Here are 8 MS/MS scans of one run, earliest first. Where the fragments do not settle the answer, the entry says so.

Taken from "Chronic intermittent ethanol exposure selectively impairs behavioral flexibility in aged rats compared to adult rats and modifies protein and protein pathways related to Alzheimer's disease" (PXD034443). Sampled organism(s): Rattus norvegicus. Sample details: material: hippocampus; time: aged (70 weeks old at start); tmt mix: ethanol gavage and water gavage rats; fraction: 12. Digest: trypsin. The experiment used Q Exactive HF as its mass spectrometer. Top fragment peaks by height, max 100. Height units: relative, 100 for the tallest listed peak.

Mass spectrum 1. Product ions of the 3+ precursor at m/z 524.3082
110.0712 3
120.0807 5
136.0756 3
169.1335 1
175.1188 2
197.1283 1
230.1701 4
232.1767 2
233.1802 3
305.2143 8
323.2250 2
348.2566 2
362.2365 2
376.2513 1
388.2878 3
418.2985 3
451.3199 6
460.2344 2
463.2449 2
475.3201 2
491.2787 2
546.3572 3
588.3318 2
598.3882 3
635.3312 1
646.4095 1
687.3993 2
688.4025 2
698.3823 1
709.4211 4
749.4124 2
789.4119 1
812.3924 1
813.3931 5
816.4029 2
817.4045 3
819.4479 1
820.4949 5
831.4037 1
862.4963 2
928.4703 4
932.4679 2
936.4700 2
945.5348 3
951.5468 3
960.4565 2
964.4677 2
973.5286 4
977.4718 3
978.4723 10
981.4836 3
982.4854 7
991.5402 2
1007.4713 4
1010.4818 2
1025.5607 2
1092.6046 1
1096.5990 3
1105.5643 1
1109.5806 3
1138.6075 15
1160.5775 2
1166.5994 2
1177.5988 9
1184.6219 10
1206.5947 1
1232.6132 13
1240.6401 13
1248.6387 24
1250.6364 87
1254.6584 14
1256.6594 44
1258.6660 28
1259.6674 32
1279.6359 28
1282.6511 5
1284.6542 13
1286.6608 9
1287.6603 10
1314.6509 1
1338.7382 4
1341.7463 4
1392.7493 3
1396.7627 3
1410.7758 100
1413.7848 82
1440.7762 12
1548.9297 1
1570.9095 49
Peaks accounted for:
451.3199	y1 +K(tmtpro)
598.3882	y2 +F
749.4124	y3 +E(na)
862.4963	y4 +I
1025.5607	y5 +Y
1096.5990	y6 +A
362.2365	b1 +(tmtpro)-G
475.3201	b2 +I
546.3572	b3 +A
709.4211	b4 +Y
973.5286	b6 +IE(na)
945.5348	a6
1570.9095	p
120.0807	immonium F
136.0756	immonium Y
305.2143	whole tag
Matches:
1. (tmtpro)-GIAYIEFK(tmtpro), carrying a sodium ion in place of a proton (+21.982 Da) at an undetermined site (0.40)

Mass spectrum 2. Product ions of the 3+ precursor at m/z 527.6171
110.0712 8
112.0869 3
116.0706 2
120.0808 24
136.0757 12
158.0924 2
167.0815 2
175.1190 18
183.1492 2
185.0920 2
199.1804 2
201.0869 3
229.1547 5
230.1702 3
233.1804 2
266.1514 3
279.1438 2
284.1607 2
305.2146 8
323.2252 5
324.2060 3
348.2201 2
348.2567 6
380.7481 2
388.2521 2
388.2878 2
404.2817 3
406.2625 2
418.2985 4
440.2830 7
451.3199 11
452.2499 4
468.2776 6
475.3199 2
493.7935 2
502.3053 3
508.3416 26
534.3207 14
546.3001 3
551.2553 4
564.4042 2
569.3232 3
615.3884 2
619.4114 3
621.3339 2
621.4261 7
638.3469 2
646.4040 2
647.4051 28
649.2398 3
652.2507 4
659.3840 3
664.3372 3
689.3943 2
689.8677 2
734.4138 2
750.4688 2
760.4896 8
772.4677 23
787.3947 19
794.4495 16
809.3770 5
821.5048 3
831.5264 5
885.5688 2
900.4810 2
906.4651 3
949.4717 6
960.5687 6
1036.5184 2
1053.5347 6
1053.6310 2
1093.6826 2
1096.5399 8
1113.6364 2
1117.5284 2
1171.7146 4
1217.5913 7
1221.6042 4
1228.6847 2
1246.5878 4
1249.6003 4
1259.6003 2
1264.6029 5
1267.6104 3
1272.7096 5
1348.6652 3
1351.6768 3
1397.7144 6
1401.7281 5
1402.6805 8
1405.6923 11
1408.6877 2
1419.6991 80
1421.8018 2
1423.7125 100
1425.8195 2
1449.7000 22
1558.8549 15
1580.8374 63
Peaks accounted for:
175.1190	y1 +R
546.3001	y5
659.3840	y6 +I
772.4677	y7 +I
468.2776	b1 +(tmtpro)-Y
809.3770	b4 +FGD(na)
158.0924	y1-NH3
949.4717	y9-NH3
1096.5399	y10-NH3
440.2830	a1
1580.8374	p
112.0869	immonium R-NH3
120.0808	immonium F
136.0757	immonium Y
305.2146	whole tag
Matches:
1. (tmtpro)-YFGDIISVGQR with a sodium ion in place of a proton (+21.982 Da); the site is not settled (0.60)

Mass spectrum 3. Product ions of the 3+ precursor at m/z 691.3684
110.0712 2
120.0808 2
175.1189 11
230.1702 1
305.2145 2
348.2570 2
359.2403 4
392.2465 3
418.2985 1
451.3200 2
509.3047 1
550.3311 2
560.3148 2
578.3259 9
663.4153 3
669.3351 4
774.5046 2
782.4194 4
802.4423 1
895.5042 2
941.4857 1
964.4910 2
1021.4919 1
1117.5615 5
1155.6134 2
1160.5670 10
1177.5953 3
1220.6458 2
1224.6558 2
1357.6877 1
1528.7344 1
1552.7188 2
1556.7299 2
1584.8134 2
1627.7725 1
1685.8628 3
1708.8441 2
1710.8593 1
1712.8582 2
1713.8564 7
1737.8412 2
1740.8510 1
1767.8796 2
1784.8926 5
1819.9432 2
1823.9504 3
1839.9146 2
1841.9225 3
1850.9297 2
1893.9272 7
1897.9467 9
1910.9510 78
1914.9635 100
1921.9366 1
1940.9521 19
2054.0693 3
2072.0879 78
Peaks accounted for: -
Matches: unidentified

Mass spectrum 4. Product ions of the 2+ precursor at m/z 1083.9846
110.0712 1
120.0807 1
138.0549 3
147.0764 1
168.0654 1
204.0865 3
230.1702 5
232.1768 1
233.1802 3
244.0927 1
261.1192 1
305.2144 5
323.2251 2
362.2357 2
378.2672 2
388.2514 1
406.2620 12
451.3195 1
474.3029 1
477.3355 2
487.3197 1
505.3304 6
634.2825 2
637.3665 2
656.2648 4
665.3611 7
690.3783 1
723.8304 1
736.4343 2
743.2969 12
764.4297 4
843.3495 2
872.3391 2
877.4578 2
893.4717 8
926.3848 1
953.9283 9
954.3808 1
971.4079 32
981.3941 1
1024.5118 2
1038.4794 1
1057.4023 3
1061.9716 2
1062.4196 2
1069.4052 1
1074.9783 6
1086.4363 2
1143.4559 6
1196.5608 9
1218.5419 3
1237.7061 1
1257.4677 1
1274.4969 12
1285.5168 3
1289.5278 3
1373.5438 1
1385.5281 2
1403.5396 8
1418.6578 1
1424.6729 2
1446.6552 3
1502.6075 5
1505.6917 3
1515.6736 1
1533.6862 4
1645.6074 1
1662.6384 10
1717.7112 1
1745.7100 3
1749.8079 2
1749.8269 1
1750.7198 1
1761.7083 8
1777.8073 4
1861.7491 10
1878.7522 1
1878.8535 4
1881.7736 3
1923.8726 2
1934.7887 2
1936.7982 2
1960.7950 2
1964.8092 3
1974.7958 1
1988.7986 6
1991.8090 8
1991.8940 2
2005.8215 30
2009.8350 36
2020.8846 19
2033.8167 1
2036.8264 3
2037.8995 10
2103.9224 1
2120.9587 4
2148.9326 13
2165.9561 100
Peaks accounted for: -
Matches: not identified

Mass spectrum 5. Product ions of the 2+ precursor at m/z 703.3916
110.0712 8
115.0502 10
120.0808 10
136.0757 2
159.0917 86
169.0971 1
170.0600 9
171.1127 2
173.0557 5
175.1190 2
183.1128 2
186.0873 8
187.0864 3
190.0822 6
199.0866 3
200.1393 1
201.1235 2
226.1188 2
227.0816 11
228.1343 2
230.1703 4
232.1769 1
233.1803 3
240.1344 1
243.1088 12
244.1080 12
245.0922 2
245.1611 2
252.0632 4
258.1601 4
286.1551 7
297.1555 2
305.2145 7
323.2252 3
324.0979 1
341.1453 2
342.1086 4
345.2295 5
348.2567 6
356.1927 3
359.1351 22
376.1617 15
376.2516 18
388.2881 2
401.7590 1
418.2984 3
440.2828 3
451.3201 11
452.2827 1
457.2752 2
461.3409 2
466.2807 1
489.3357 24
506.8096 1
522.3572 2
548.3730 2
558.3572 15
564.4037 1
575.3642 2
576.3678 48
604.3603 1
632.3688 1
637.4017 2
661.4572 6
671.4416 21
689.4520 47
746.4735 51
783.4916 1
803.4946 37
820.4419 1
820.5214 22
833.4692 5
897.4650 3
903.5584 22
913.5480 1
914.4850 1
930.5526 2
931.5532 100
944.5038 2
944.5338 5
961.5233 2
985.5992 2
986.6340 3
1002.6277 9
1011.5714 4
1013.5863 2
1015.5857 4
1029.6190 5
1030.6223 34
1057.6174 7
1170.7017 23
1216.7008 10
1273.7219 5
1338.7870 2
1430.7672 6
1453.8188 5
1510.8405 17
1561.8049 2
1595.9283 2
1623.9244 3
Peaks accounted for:
190.0822	y2 +GN
376.1617	y3 +W
376.2516	b1 +(tmtpro)-A
489.3357	b2 +L
576.3678	b3 +S
689.4520	b4 +L
746.4735	b5 +G
803.4946	b6 +G
931.5532	b7 +Q
1030.6223	b8 +V
1216.7008	b9 +W
1273.7219	b10 +G
115.0502	y1-H2O
173.0557	y2-NH3
359.1351	y3-NH3
558.3572	b3-H2O
671.4416	b4-H2O
913.5480	b7-H2O
1013.5863	b8-NH3
348.2567	a1
461.3409	a2
548.3730	a3
661.4572	a4
903.5584	a7
1002.6277	a8
171.1127	internal LG
183.1128	internal LS-H2O
186.0873	internal GQ
200.1393	internal QV-CO
201.1235	internal LS
228.1343	internal QV
243.1088	internal GGQ
244.1080	internal WG
258.1601	internal VW-CO
286.1551	internal VW
356.1927	internal LGGQ
159.0917	immonium W
305.2145	whole tag
Matches:
1. (tmtpro)-ALSLGGQVWGN (0.99)
Precursor error: +0.0 ppm | Intensity explained: 72% | Cleavages seen: 10 of 10 | Source protein: Synaptic vesicle glycoprotein 2A (Sv2a, Q02563) | Peptide ends: one end was not made by the enzyme

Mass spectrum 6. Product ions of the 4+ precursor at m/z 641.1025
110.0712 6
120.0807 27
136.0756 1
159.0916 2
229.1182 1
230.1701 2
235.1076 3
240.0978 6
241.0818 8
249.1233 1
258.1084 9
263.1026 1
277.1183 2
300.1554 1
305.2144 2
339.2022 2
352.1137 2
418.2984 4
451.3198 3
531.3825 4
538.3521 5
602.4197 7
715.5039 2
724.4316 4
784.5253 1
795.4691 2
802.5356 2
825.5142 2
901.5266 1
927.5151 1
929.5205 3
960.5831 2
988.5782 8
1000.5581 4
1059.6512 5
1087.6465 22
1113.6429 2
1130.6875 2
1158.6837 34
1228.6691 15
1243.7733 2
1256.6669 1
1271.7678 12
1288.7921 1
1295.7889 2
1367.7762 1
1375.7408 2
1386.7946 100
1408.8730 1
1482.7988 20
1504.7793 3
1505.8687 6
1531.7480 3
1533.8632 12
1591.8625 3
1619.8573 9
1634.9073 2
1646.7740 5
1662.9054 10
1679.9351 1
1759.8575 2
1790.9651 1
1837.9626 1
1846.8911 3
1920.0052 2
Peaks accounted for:
451.3198	y1 +K(tmtpro)
538.3521	y2 +S
724.4316	y3 +W
795.4691	y4 +A
1531.7480	y10
1646.7740	y11 +D
1759.8575	y12 +I
1846.8911	y13 +S
418.2984	b1 +(tmtpro)-L
531.3825	b2 +I
602.4197	b3 +A
715.5039	b4 +L
802.5356	b5 +S
1482.7988	b11
1619.8573	b12 +H
1837.9626	b14 +FA
784.5253	b5-H2O
1591.8625	a12
110.0712	immonium H
120.0807	immonium F
159.0916	immonium W
305.2144	whole tag
Matches:
1. (tmtpro)-LIALSIDSVEDHFAWSK(tmtpro) + a sodium ion in place of a proton (+21.982 Da) (site open) (0.90)
Source protein: Peroxiredoxin-6 (Prdx6, O35244)

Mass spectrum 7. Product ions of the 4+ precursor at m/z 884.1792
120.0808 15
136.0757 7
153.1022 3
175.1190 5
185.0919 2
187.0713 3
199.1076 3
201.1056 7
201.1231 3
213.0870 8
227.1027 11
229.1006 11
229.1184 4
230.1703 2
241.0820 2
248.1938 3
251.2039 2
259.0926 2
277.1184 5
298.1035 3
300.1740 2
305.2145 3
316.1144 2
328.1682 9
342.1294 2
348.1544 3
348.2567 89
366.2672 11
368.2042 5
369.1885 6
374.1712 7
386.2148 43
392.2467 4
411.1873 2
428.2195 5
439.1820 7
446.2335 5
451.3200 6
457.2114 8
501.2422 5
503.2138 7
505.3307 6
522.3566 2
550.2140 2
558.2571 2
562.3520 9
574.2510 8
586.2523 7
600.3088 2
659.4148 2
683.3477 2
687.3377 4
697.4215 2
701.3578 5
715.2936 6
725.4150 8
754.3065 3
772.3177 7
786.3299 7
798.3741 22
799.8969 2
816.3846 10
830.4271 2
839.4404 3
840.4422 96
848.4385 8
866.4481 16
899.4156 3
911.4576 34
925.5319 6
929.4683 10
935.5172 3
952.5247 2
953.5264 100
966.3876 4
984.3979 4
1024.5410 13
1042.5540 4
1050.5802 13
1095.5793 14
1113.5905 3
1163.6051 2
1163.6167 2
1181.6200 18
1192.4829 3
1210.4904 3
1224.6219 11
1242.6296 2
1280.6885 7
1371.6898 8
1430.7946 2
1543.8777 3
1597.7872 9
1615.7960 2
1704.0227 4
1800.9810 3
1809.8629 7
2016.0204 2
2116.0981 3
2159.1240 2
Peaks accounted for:
175.1190	y1 +R
386.2148	y3 +PN
501.2422	y4 +D
600.3088	y5 +V
701.3578	y6 +T
798.3741	y7 +D(-h2o)
911.4576	y8 +L
1024.5410	y9 +I
1095.5793	y10 +A
1224.6219	y11 +E
1371.6898	y12 +F
1597.7872	y14 +PE
1809.8629	y16 +PD
392.2467	b1 +(tmtpro)-S
505.3307	b2 +L
562.3520	b3 +G
725.4150	b4 +Y
840.4422	b5 +D
953.5264	b6 +L
1050.5802	b7 +P
1181.6200	b8 +M
1280.6885	b9 +V
368.2042	y3-H2O
369.1885	y3-NH3
683.3477	y6-H2O
935.5172	b6-H2O
1163.6051	b8-H2O
697.4215	a4
925.5319	a6
185.0919	internal PD-CO
187.0713	internal EG
199.1076	internal EP-CO
201.1056	internal PM-CO
201.1231	internal TV
213.0870	internal PD
227.1027	internal EP
229.1006	internal PM
229.1184	internal DL
241.0820	internal EE-H2O
259.0926	internal EE
277.1184	internal EF
298.1035	internal EEG-H2O
316.1144	internal EEG
328.1682	internal PMV
342.1294	internal EPD
348.1544	internal FEA
374.1712	internal PEF
439.1820	internal EPDP
457.2114	internal DLPM
503.2138	internal PEFE
574.2510	internal PEFEA
586.2523	internal PMVEE
687.3377	internal PEFEAI
715.2936	internal PDPEFE
120.0808	immonium F
136.0757	immonium Y
305.2145	whole tag
Matches:
1. (tmtpro)-SLGYDLPMVEEGEPDPEFEAILD(-h2o)TVDPNR (0.70)
2. (tmtpro)-SLGYDLPMVEEGEPDPEFEAILDT(-h2o)VDPNR (0.05)
3. (tmtpro)-SLGYDLPMVEEGEPDPEFE(-h2o)AILDTVDPNR (0.05)
These differ only in where the modification sits.

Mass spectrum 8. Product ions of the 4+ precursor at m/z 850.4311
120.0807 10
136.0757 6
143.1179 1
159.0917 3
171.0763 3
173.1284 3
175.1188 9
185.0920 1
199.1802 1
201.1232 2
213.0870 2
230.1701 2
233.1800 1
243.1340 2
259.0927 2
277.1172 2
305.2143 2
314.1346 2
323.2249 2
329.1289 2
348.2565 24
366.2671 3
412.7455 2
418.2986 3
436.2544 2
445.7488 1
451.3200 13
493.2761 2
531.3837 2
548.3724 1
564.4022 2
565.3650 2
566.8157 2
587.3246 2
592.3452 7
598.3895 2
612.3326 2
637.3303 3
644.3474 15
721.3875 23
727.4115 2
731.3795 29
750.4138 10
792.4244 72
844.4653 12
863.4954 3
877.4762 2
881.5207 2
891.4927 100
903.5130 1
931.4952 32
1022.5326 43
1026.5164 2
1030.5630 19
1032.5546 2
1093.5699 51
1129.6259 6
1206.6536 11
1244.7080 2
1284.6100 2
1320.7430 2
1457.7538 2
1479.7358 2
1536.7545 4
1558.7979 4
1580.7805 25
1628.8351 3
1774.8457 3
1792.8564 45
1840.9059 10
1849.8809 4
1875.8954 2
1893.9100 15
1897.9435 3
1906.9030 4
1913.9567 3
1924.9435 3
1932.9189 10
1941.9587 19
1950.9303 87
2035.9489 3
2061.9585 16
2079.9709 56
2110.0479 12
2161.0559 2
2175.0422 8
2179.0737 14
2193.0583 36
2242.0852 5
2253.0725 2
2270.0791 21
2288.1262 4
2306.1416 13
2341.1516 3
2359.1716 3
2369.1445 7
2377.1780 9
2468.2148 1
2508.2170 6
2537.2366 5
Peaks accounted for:
175.1188	y1 +R
587.3246	y5
644.3474	y6 +G
731.3795	y7 +S
844.4653	y8 +L
931.4952	y9 +S
1030.5630	y10 +V
1129.6259	y11 +V
1457.7538	y14 +PAC(cam)
1558.7979	y15 +T
1792.8564	y17 +PD(na)
1893.9100	y18 +T
1950.9303	y19 +G
2079.9709	y20 +E
2193.0583	y21 +L
2306.1416	y22 +L
2377.1780	y23 +A
2508.2170	y24 +M
436.2544	b1 +(tmtpro)-M
493.2761	b2 +G
592.3452	b3 +V
721.3875	b4 +E
792.4244	b5 +A
891.4927	b6 +V
1022.5326	b7 +M
1093.5699	b8 +A
1206.6536	b9 +L
1840.9059	b15
1941.9587	b16 +T
2110.0479	b18 +PA
2270.0791	b19 +C(cam)
2369.1445	b20 +V
2468.2148	b21 +V
1774.8457	y17-H2O
1875.8954	y18-H2O
1932.9189	y19-H2O
2061.9585	y20-H2O
2175.0422	y21-H2O
2288.1262	y22-H2O
2359.1716	y23-H2O
2537.2366	b22-H2O
863.4954	a6
1913.9567	a16
2242.0852	a19
2341.1516	a20
173.1284	internal SL-CO
201.1232	internal SL
243.1340	internal LE
329.1289	internal PAC(cam)
305.2143	whole tag
Matches:
1. (tmtpro)-MGVEAVMALLEGTPDTPAC(cam)VVSLSGNQAVR + a sodium ion in place of a proton (+21.982 Da) (site open) (0.90)
Source protein: ATP-dependent 6-phosphofructokinase (Pfkm, A0A0G2KBC7)